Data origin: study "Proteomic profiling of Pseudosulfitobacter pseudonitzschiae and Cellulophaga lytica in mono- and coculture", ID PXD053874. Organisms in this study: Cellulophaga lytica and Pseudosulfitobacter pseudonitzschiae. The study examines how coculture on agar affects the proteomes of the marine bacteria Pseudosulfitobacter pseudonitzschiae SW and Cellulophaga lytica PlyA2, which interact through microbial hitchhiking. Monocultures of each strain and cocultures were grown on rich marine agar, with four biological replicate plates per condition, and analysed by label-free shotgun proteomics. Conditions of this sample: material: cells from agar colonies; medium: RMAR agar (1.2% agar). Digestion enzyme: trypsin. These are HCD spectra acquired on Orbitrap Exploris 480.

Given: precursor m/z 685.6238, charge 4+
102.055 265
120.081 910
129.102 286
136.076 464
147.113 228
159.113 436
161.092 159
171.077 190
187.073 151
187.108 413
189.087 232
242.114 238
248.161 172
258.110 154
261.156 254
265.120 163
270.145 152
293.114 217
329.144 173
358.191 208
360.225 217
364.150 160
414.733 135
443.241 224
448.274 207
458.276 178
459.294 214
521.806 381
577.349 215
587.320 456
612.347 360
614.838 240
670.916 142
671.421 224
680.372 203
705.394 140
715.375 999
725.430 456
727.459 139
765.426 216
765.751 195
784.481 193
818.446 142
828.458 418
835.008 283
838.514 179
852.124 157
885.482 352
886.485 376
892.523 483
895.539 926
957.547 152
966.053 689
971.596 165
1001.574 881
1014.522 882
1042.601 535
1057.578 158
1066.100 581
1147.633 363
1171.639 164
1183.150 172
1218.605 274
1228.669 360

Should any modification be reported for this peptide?
Modifications to report: none.

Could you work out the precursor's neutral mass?
Take the m/z, subtract 1.00728, multiply what remains by 4, and you get 2738.466 Da.

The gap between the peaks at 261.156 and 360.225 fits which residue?
The residue matching the gap of 99.069 is valine (V), residue mass 99.068.

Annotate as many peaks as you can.
147.113 [y1 +K]; 261.156 [y2 +N]; 360.225 [y3 +V]; 459.294 [y4 +V]; 971.596 [y9]; 670.916 [y12++ +LQK]; 727.459 [y13++ +L]; 784.481 [y14++ +N]; 835.008 [y15++ +T]; 892.523 [y16++ +D]; 966.053 [y17++ +F]; 1001.574 [y18++ +A]; 1066.100 [y19++ +E]; 1147.633 [y20++ +Y]; 765.426 [y20+++]; 1183.150 [y21++ +A]; 187.108 [b2 +VS]; 129.102 [y1-H2O]; 957.547 [y17-NH3++]; 1057.578 [y19-NH3++]; 270.145 [b3-H2O]; 159.113 [a2]; 364.150 [int. AYE]; 102.055 [immonium E]; 120.081 [immonium F]; 136.076 [immonium Y]; 671.421 [y12++ isotope]

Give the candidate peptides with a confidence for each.
1) VSTSAYEAFDTNLLQKGKDIVVVNK (high)
Probable second peptide in the scan: RTSLEQLGEFGLINHLTK (3+, m/z 686.05): 248.161 [y2]; 458.276 [b4]; 587.320 [b5]; 612.347 [y5]; 715.375 [b6]; 725.430 [y6]; 828.458 [b7]; 838.514 [y7]; 885.482 [b8]; 895.539 [y8]; 1014.522 [b9]; 1042.601 [y9]; 1228.669 [y11]